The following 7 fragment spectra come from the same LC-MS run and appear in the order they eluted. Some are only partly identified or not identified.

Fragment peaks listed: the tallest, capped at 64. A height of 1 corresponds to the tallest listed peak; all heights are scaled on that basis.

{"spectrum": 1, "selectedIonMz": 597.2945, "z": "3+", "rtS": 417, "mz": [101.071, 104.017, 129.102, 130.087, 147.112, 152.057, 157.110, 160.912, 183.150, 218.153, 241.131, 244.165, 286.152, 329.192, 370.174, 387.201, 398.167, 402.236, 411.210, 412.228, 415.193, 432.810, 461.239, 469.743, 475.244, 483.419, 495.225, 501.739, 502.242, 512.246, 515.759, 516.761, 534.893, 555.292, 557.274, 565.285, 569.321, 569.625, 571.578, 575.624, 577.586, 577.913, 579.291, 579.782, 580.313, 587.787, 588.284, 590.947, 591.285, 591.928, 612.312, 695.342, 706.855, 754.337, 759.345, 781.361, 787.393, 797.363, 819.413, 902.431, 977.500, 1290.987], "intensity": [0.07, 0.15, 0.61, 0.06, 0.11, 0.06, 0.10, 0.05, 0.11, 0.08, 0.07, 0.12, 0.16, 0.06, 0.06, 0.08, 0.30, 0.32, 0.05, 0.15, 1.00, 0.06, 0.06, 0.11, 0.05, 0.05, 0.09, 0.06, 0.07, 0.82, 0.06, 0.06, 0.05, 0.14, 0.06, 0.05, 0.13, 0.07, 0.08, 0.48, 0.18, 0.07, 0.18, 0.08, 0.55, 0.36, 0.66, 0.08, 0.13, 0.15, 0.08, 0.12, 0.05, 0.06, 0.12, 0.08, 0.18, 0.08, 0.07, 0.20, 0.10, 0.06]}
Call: ARTPEGM[Oxidation]KDGEAQPSAK at M+1
Estimated probability: 0.99
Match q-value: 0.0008 | Residues the ladder does not order: A1-R2, P4-E5, G10-Q13, P14-S15
Assigned peaks:
101.071	immonium Q
129.102	y1-H2O
130.087	y1-NH3
147.112	y1
218.153	y2
329.192	b3
402.236	y4
501.739	b9^2
502.242	b9^2 13C
515.759	y10^2
555.292	b5
575.624	p-CH4SO^3
590.947	p-H2O^3
591.285	p-NH3^3
612.312	b6
759.345	b7
781.361	y15^2
787.393	y8
902.431	y9

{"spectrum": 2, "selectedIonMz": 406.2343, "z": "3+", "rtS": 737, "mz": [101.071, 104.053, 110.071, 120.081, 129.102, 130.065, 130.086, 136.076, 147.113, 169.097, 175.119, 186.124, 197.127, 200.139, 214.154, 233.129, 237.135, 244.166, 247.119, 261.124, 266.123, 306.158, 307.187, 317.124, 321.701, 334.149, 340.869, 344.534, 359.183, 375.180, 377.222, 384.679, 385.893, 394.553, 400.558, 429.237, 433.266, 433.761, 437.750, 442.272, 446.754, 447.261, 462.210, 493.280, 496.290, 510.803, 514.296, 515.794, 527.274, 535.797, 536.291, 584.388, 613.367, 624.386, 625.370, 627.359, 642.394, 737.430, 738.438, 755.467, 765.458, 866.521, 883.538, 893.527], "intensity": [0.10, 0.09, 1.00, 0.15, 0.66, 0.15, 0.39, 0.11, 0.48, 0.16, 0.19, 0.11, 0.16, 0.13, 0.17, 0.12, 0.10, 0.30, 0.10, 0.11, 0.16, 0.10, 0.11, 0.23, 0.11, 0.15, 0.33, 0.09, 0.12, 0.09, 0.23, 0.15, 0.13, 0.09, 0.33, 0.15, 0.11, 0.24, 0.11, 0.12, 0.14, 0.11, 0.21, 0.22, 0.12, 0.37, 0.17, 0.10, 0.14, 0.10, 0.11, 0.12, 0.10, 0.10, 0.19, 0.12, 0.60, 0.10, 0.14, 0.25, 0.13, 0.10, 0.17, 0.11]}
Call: N[Ammonia-loss]VHQIPRLEK
Estimated probability: 0.70
Other contenders: something else [0.30]
Assigned peaks:
101.071	immonium Q
110.071	immonium H
129.102	y1-H2O
130.086	y1-NH3
147.113	y1
169.097	a2
237.135	internal VH
266.123	internal HQ
306.158	a3
317.124	b3-NH3
321.701	y5^2
334.149	b3
340.869	y8^3
400.558	p-NH3^3
433.266	y7-H2O^2
433.761	y7-NH3^2
442.272	y7^2
462.210	b4
496.290	internal PRLE
510.803	y8^2
527.274	b9-NH3^2
535.797	b9^2
624.386	y5-H2O
625.370	y5-NH3
642.394	y5
883.538	y7

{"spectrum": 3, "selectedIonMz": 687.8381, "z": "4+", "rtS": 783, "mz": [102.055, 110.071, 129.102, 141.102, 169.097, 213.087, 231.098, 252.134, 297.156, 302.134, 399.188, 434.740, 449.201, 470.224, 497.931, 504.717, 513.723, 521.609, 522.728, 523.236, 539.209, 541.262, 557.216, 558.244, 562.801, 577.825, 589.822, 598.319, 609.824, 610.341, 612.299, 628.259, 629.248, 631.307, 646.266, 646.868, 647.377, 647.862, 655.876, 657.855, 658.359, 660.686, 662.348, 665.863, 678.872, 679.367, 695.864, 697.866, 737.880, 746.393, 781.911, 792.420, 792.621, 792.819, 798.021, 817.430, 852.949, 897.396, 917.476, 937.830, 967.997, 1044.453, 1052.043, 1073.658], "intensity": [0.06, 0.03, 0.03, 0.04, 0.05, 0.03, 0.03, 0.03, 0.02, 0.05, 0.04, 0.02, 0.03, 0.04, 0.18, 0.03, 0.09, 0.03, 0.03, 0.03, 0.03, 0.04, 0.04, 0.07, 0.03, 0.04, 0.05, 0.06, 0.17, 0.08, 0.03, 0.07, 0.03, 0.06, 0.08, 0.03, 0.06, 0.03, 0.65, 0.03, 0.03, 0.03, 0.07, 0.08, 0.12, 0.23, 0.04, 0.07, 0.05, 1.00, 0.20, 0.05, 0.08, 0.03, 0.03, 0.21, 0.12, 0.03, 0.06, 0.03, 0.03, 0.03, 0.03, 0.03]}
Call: ETENTAPATEAAAPAQAQQPATGGRGPR
Estimated probability: 0.90
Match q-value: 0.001 | Cleavage: one end was not made by the enzyme | Residues the ladder does not order: E1-T2, E3-A6, P7-A8, P20-R28
Assigned peaks:
102.055	a1
141.102	internal AP-CO
169.097	internal AP
213.087	b2-H2O
231.098	b2
297.156	internal PAQ
302.134	internal ATE
399.188	internal PATE
434.740	y9^2
470.224	internal PATEA
497.931	y15^3
521.609	y16^3
541.262	internal PATEAA
557.216	b5-H2O
562.801	y11^2
598.319	y12^2
628.259	b6-H2O
646.266	b6
662.348	y13^2
697.866	y14^2
737.880	y15-NH3^2
746.393	y15^2
781.911	y16^2
817.430	y17^2
852.949	y18^2
897.396	b9-H2O
917.476	y19^2
967.997	y20^2
1044.453	b10
1052.043	y22^2

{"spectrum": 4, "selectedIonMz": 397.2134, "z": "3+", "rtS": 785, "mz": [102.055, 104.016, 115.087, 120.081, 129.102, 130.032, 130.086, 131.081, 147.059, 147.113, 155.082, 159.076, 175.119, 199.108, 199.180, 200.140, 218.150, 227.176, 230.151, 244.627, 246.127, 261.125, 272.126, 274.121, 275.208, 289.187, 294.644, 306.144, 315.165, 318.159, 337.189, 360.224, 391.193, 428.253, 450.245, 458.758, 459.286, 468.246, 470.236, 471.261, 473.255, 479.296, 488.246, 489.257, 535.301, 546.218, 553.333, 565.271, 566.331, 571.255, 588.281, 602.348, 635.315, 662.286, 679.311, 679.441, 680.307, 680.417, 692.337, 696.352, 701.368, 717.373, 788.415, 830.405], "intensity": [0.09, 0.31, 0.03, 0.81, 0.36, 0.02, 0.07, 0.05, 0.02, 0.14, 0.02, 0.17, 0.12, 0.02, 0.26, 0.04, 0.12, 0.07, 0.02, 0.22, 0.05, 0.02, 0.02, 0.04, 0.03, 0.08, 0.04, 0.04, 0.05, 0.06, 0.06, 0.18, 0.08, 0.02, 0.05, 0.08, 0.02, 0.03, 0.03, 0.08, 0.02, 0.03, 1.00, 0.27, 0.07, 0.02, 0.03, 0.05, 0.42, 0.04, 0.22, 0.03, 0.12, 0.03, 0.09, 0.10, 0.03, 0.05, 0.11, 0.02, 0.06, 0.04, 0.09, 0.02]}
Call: C[Propionamide]VKADIEAAAK
Estimated probability: 0.70
Other contenders: something else [0.30]
Assigned peaks:
102.055	immonium E
129.102	y1-H2O
130.086	y1-NH3
147.059	a1
147.113	y1
200.140	y2-H2O
218.150	y2
246.127	a2
272.126	internal EAA
274.121	b2
289.187	y3
294.644	b5^2
315.165	internal KAD
360.224	y4
428.253	internal KADI
450.245	y9-NH3^2
458.758	y9^2
471.261	y5-H2O
473.255	b4
571.255	b5-NH3
588.281	b5
602.348	y6
701.368	b6
717.373	y7
788.415	y8
830.405	b7

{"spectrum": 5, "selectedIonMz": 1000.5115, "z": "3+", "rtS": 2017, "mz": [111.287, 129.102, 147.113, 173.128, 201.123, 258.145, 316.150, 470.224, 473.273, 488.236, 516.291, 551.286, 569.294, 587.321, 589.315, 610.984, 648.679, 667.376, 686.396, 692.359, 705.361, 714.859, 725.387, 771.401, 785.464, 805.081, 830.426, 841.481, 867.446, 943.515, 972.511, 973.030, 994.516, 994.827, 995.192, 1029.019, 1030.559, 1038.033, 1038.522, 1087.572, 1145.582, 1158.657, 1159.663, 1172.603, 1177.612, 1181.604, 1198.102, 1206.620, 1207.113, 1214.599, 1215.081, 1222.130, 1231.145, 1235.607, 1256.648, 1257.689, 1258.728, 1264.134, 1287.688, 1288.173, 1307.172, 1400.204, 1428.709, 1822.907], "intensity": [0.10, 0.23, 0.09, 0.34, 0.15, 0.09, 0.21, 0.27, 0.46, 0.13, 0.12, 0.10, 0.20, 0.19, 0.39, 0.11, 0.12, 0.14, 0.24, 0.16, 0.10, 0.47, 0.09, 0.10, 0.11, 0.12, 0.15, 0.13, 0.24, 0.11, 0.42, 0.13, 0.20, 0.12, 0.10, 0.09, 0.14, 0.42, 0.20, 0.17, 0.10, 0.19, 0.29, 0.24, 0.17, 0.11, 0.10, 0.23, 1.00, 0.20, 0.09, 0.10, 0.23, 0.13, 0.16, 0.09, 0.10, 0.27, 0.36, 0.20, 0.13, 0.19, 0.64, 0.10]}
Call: no peptide assigned

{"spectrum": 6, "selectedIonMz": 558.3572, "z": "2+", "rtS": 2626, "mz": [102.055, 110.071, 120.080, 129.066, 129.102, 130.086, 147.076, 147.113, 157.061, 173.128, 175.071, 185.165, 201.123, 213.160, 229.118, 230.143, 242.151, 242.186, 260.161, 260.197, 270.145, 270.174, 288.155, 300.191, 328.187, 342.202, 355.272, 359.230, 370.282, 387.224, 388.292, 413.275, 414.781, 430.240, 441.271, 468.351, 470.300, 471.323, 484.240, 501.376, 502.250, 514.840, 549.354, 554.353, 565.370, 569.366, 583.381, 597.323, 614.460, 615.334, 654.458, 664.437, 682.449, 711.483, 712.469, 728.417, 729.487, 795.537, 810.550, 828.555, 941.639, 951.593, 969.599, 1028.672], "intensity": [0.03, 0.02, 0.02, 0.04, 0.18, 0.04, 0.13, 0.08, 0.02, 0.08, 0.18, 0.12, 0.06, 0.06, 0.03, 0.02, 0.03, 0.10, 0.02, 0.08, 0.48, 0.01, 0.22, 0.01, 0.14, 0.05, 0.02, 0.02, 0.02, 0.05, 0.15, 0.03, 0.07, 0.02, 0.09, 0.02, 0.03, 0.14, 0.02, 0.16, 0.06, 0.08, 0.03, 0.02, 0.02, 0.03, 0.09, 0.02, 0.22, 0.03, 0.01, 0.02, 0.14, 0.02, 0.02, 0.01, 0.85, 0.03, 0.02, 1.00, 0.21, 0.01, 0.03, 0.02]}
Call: SSIVDILKLK
Estimated probability: 0.99
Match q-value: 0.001 | Cleavage: one end was not made by the enzyme | Residues the ladder does not order: none
Assigned peaks:
129.102	y1-H2O
130.086	y1-NH3
147.076	a2
147.113	y1
157.061	b2-H2O
173.128	internal SI-CO
175.071	b2
185.165	internal IV-CO
201.123	internal SI
213.160	internal IV
229.118	internal DI
242.186	y2-H2O
260.161	a3
260.197	y2
270.145	b3-H2O
288.155	b3
300.191	internal SIV
328.187	internal IVD
342.202	internal DIL
355.272	internal ILK
359.230	a4
370.282	y3-H2O
387.224	b4
388.292	y3
414.781	y7^2
441.271	internal IVDI
468.351	internal ILKL
470.300	internal DILK
471.323	y8^2
484.240	b5-H2O
501.376	y4
502.250	b5
514.840	y9^2
549.354	p-H2O^2
597.323	b6-H2O
614.460	y5
615.334	b6
711.483	y6-H2O
728.417	b7
729.487	y6
810.550	y7-H2O
828.555	y7
941.639	y8
951.593	b9-H2O
969.599	b9
1028.672	y9

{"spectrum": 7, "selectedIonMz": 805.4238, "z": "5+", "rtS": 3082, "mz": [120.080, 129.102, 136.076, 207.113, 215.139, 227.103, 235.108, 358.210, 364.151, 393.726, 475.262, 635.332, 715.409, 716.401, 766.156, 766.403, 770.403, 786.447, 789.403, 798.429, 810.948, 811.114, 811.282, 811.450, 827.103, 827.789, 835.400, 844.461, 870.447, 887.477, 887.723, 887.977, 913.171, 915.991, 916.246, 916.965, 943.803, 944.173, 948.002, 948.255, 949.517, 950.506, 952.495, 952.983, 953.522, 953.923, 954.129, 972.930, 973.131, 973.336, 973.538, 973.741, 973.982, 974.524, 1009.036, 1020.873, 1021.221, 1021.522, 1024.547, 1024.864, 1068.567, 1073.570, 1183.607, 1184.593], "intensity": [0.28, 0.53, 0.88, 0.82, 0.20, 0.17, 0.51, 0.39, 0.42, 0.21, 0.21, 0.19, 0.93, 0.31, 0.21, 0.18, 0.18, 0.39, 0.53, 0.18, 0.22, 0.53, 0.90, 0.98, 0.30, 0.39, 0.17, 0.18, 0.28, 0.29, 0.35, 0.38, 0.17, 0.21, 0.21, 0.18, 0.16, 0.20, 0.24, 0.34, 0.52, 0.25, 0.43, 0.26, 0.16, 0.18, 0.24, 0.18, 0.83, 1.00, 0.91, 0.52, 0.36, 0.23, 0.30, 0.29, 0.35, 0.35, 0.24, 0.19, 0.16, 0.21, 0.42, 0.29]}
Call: AYELC[Propionamide]LAKPELLEIGYEIAGDRIEEAIYAPSKVER
Estimated probability: 0.35
Other contenders: something else [0.65]
Assigned peaks:
136.076	immonium Y
207.113	a2
235.108	b2
358.210	y6^2
364.151	b3
393.726	y7^2
475.262	y8^2
635.332	y17^3
715.409	y6
770.403	y20^3
786.447	y7
789.403	y21^3
827.103	y22^3
835.400	b7
916.965	y16^2
949.517	y8
952.495	y17^2
1009.036	y18^2
1020.873	y27^3
1073.570	y19^2
1183.607	y21^2

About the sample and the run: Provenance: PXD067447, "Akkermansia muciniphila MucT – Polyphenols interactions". Species: Akkermansia muciniphila ATCC BAA-835. The sample: strain: MucT (ATCC BAA-835); material: cells; medium: basal medium; treatment: vehicle control; time: 12 h. Protease for the digest: trypsin. Spectra were recorded on Orbitrap Exploris 480 using HCD fragmentation.